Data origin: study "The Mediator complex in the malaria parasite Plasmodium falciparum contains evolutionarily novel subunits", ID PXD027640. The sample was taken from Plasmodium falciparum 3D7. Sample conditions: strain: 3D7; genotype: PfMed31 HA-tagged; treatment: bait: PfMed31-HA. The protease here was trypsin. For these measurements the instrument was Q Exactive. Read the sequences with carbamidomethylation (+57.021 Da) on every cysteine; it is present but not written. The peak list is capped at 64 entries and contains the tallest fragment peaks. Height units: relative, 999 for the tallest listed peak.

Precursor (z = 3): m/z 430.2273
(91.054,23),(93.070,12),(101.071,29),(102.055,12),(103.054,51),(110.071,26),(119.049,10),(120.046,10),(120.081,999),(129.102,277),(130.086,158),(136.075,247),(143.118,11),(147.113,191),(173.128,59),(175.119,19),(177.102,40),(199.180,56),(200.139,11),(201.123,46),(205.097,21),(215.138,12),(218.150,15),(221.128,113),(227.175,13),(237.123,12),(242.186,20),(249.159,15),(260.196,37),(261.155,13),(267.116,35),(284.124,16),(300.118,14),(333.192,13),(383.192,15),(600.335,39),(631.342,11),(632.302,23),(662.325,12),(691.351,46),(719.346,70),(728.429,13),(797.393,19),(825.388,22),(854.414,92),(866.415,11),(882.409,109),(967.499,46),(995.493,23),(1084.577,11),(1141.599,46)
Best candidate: FGGLRDGYYIK
Reliability: very high
Mods: none | Molecular formula: C61H89N15O16 | Precursor mass error: -0.9 ppm | Intensity explained: 63% | Backbone bonds with an ion: 5 of 10 | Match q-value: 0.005 | Observed mass: 1287.660 Da | Residues the ladder does not order: G3-Y8
Labelled peaks:
147.113 y1
260.196 y2
1084.577 y9
1141.599 y10
205.097 b2
866.415 b8
129.102 y1-H2O
130.086 y1-NH3
242.186 y2-H2O
177.102 a2
120.081 imm(F)
136.075 imm(Y)